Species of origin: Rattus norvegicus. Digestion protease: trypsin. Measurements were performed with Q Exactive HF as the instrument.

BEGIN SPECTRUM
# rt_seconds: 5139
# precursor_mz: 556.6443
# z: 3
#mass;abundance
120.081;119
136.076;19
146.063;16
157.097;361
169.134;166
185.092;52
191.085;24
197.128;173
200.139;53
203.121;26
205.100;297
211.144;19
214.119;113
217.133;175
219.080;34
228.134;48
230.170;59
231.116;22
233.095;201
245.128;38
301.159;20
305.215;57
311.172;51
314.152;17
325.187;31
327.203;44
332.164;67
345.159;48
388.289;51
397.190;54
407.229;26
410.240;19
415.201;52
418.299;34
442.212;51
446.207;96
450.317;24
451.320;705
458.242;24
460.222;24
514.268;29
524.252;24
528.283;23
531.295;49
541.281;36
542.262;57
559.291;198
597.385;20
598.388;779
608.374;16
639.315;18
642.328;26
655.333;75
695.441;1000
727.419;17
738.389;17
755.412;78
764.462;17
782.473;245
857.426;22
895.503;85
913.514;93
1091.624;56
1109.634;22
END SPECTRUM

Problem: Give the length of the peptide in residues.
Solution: The peptide has 12 residues.

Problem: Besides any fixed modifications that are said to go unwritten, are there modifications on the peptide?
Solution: Yes. The peptide carries the following: a TMTpro tag on K12.

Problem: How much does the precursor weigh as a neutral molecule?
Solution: The neutral mass is 1666.911 Da, from (m/z − 1.00728) × 3.

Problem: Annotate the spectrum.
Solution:
y(1) +K(tmtpro): 451.32
y(2) +F: 598.39
y(3) +P: 695.44
y(4) +S: 782.47
y(5) +M: 913.51
y(7) +PV: 1109.63
b(2) +TM: 233.10
b(3) +V: 332.16
b(4) +N: 446.21
b(5) +L: 559.29
b(7) +PV: 755.41
y(4)-H2O: 764.46
y(5)-H2O: 895.50
y(7)-H2O: 1091.62
b(3)-H2O: 314.15
b(5)-H2O: 541.28
b(5)-NH3: 542.26
b(6)-NH3: 639.32
b(7)-NH3: 738.39
a(2): 205.10
a(5): 531.30
a(7): 727.42
internal SP-CO: 157.10
internal PV-CO: 169.13
internal SP: 185.09
internal MS-CO: 191.09
internal PV: 197.13
internal NL-CO: 200.14
internal MV-CO: 203.12
internal LP: 211.14
internal VN: 214.12
internal PF-CO: 217.13
internal MS: 219.08
internal NL: 228.13
internal MV: 231.12
internal PF: 245.13
internal NLP: 325.19
internal VNL: 327.20
internal MVN: 345.16
internal PVMS: 415.20
internal MVNL: 458.24
imm. F: 120.08
intact tag: 305.22

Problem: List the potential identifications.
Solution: TMVNLPVMSPFK(tmtpro)
Posterior probability: 99%

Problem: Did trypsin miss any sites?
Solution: None were missed.

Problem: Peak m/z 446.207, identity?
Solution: The annotation at m/z 446.207 is b(4), which stands for the first 4 residues (TMVN), charge 1+.

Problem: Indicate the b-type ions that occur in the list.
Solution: b2, b3, b4, b5 and b7.

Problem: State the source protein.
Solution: Inositol-trisphosphate 3-kinase A (Itpka, P17105), residues 170 to 181.